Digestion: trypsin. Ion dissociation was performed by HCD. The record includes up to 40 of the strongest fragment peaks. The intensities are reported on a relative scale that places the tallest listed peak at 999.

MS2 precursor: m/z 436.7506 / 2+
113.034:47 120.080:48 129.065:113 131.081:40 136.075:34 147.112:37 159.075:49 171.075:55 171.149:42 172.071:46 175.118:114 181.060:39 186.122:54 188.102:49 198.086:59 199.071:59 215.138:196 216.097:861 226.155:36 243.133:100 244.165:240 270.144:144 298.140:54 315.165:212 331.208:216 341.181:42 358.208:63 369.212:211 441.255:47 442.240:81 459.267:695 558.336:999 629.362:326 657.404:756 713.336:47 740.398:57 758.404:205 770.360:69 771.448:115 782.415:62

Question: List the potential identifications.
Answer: TNVVQGVR, very strong

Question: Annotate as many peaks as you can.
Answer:
mz,ion
558.336,y5
216.097,b2
657.404,y6
459.267,y4
331.208,y3
315.165,b3
771.448,y7
175.118,y1
442.240,y4-NH3
198.086,b2-H2O
199.071,b2-NH3
298.140,b3-NH3
188.102,a2
441.255,y4-H2O

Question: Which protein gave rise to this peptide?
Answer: RNA binding protein Jsn1 (Rt10032_c08g3678, A0A511KH11, Rhodotorula toruloides), residues 99 to 106; the same sequence is also encoded elsewhere (other genes: 2).

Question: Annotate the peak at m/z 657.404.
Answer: What appears at m/z 657.404 is y6, namely the last 6 residues (VVQGVR), charge 1+.

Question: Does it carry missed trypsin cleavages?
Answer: No, none.

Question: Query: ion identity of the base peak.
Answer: The peak at m/z 558.336 is assigned to y5, which represents the last 5 residues (VQGVR), charge 1+.